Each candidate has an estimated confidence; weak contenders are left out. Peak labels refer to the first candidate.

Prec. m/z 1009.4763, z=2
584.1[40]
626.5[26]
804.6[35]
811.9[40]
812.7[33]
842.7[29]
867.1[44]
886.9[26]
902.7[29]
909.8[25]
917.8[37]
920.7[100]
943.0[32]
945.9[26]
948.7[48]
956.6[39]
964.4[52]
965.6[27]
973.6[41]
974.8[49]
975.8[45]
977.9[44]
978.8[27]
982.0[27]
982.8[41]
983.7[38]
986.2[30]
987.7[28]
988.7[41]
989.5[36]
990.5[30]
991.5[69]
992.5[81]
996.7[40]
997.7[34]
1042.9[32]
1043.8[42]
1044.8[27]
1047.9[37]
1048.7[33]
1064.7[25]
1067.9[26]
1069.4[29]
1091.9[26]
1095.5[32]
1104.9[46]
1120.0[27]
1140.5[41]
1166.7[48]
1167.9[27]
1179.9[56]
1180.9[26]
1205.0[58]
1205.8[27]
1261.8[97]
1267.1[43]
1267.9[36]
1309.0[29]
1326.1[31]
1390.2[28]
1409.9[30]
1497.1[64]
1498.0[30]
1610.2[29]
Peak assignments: 804.6 y8, 886.9 y16++, 1064.7 y10, 1409.9 y13
Putative IDs:
1. NMYLSTEDFLDSVAGDLK, strong, 90%
Chemical formula: C88H136N20O32S; Matched intensity: 5%; Cleavages seen: 4 of 17; Source protein: Isocitrate dehydrogenase [NADP] (SELMODRAFT_129507, D8T0X0); Organism: Selaginella moellendorffii; Precursor neutral mass: 2016.938 Da; Stretches of unproven order: N1-M2, Y3-S5, T6-D8, F9-L10, D11-K18

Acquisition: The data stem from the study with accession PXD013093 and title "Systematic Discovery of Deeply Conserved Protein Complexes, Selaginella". Taxonomy: Selaginella moellendorffii. Experimental condition: run type: fraction series; material: green tissue; extract: native protein extract, size exclusion chromatography; fraction: SEC fraction 26. The protease used was trypsin. Tandem mass spectra were obtained on Orbitrap Fusion Lumos. Fragments were measured at unit resolution, so match them within 0.5 m/z.